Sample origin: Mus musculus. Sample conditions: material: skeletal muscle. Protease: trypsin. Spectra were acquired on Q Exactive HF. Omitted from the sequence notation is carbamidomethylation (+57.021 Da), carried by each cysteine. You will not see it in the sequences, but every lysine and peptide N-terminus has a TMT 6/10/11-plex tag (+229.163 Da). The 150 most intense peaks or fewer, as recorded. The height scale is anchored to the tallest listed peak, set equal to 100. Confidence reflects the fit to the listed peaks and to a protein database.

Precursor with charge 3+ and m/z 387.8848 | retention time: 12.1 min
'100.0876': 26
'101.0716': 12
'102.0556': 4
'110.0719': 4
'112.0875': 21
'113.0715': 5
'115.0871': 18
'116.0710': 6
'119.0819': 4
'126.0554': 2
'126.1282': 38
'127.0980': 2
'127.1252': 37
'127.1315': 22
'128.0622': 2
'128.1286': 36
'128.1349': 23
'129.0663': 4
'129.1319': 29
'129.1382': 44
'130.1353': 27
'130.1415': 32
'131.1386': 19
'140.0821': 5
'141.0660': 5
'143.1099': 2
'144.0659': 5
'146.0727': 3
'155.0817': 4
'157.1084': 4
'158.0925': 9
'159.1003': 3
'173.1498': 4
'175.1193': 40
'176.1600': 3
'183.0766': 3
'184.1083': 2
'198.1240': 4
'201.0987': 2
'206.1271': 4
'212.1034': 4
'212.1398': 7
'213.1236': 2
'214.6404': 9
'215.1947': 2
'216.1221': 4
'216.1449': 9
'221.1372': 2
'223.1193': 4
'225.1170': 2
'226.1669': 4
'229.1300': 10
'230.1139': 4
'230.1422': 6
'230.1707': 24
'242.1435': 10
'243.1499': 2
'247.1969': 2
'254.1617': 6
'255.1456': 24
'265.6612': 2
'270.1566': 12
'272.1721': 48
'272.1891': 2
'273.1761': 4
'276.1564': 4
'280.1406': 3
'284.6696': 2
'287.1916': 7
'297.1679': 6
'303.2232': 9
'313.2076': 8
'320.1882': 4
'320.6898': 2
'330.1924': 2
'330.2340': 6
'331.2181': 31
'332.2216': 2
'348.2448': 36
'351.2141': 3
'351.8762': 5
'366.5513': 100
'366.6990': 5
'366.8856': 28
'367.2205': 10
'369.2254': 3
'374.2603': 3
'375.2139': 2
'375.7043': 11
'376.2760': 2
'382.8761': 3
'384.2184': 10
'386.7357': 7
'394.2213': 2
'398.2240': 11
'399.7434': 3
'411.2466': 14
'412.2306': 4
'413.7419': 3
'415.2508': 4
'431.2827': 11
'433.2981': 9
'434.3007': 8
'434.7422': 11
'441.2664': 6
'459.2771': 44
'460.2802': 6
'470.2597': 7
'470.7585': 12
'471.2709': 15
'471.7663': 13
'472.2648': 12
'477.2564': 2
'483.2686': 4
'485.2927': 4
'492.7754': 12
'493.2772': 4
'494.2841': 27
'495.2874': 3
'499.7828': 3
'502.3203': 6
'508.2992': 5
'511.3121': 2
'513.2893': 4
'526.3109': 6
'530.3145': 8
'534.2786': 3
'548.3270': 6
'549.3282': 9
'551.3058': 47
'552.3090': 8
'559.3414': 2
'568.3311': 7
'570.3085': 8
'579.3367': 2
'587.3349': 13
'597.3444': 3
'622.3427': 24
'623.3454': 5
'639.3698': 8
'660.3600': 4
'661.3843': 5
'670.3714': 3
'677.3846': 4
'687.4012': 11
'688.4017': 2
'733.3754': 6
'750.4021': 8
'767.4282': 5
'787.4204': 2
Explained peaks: y1 +R at 175.1193; y2 +P at 272.1721; y3++ +R at 214.6404; b1 +T at 331.2181; b2 +Q at 459.2771; b3 +A at 530.3145; b4 +G at 587.3349; y1-H2O at 157.1084; y1-NH3 at 158.0925; y2-H2O at 254.1617; y2-NH3 at 255.1456; y3-NH3 at 411.2466; y3-NH3++ at 206.1271; y4-CH4SO at 511.3121; y5-CH4SO at 568.3311; y6-CH4SO at 639.3698; y7-CH4SO at 767.4282; b2-H2O at 441.2664; b3-NH3 at 513.2893; b4-NH3 at 570.3085; b5-CH4SO at 670.3714; a1 at 303.2232; a2 at 431.2827; a3 at 502.3203; a4 at 559.3414; parent-CH4SO+++ at 366.5513; immonium Q at 101.0716; immonium R-NH3 at 112.0875; intact tag at 230.1707; tag reporter at 126.1282; tag reporter at 127.1252; tag reporter at 127.1315; tag reporter at 128.1286; tag reporter at 128.1349; tag reporter at 129.1319; tag reporter at 129.1382; tag reporter at 130.1353; tag reporter at 130.1415; tag reporter at 131.1386; y2 isotope at 273.1761; b1 isotope at 332.2216; parent-CH4SO+++ isotope at 366.8856; parent-CH4SO+++ 2nd isotope at 367.2205; b2 isotope at 460.2802
Peptide matches:
* TQAGM(ox)RPR | 99%
Chemical formula: C44[13C]4H85N16[15N]O14S; Calculated mass: 1160.6287 Da; Mass error: +3.3 ppm; Backbone bonds with an ion: 7 of 7; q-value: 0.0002; Protein match: Collagen alpha-1(XII) chain (Col12a1, Q60847); Location: 1292-1299; Protein's organism: Mus musculus